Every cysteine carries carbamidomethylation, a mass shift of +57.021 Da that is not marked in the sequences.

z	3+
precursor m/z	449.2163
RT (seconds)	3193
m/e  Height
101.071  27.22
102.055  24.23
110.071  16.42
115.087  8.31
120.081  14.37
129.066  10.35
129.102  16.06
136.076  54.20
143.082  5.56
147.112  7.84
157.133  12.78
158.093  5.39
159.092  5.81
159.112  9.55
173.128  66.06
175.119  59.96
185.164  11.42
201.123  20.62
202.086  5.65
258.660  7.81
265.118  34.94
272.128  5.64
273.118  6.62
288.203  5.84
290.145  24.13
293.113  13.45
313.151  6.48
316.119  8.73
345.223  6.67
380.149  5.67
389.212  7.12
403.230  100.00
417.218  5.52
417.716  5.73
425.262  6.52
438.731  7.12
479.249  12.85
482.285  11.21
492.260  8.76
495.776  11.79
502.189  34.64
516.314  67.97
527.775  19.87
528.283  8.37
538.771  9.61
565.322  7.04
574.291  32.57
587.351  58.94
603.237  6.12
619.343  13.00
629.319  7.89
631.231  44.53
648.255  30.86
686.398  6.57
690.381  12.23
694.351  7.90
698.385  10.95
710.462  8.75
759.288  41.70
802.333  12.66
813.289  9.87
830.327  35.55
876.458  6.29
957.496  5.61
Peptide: DRDDEQAILDR 0.99
Formula: C53H88N18O23 | Precursor error: +0.1 ppm | Bonds covered: 7 of 10 | Stretches of unproven order: D1-D4
Ion assignments: y3 at 403.230, y4 at 516.314, y1 at 175.119, y5 at 587.351, b5 at 631.231, b6 at 759.288, b7 at 830.327, b4 at 502.189, imm(Q) at 101.071, imm(E) at 102.055, y2 at 290.145, a7 at 802.333, y6-NH3 at 698.385, b5++ at 316.119, y4++ at 258.660, y2-NH3 at 273.118, a5 at 603.237, b6++ at 380.149, y1-NH3 at 158.093
Another precursor seems to contribute: SLAAEWAHHGIR, charge 3, m/z 449.90; its peaks: b2 at 201.123, y2 at 288.203, y3 at 345.223, y4 at 482.285, y5 at 619.343, y6 at 690.381, y7 at 876.458

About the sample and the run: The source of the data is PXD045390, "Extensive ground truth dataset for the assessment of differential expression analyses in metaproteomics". Protease used: trypsin. Tandem mass spectra were obtained on Orbitrap Exploris 480 by means of HCD fragmentation.